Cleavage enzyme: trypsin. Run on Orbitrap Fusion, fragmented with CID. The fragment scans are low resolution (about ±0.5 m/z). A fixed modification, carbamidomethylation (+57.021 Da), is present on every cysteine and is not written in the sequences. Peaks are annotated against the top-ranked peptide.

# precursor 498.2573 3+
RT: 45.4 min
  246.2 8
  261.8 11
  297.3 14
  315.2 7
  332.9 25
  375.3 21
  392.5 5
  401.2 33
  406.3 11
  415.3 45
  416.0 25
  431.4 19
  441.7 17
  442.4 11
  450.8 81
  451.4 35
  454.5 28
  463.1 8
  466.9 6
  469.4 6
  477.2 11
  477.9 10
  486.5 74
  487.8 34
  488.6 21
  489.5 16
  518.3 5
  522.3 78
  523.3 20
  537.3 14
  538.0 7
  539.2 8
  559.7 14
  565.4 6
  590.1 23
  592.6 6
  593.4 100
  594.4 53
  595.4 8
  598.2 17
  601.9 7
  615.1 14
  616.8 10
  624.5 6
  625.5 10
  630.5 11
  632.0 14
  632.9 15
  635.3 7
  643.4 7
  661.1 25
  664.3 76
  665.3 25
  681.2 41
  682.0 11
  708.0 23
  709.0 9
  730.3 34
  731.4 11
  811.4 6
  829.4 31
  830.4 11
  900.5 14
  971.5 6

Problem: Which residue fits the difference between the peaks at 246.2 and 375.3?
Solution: With a residue mass of 129.0, glutamate (E) matches the gap of 129.1.

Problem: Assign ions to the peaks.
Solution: y2 +AR (246.2), y3 +E (375.3), y4 +F (522.3), y4²⁺ (261.8), y5 +A (593.4), y6 +A (664.3), y6²⁺ (332.9), y10²⁺ (539.2), y11²⁺ +T (590.1), y12²⁺ +A (625.5), y13²⁺ +A (661.1), b4 (315.2), b8 (730.3), b9 +V (829.4), b9²⁺ (415.3), b10 +A (900.5), b10²⁺ (450.8), b11 +A (971.5), b11²⁺ (486.5), b12²⁺ +F (559.7), b13²⁺ +E (624.5), b6-H2O (469.4), b9-H2O (811.4), b9-H2O²⁺ (406.3), y5²⁺ or b4-H2O (297.3), y4+i (523.3), y6+i (665.3), b8+i (731.4), b9+i (830.4)

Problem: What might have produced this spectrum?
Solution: ATAATAENVAAFEAR
Reliability: 95%
Alternatives: ATAATEANVAAFEAR (prob. 5%)
The fragments do not clearly separate these candidates.

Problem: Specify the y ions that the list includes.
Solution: y2, y3, y4, y5, y6, y10, y11, y12 and y13.

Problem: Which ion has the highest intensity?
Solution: m/z 593.4 is assigned as y5, that is, the last 5 residues (AFEAR), charge 1+.

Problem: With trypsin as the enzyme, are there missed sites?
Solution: No missed sites.

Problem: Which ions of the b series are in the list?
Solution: b4, b8, b9, b10, b11, b12 and b13.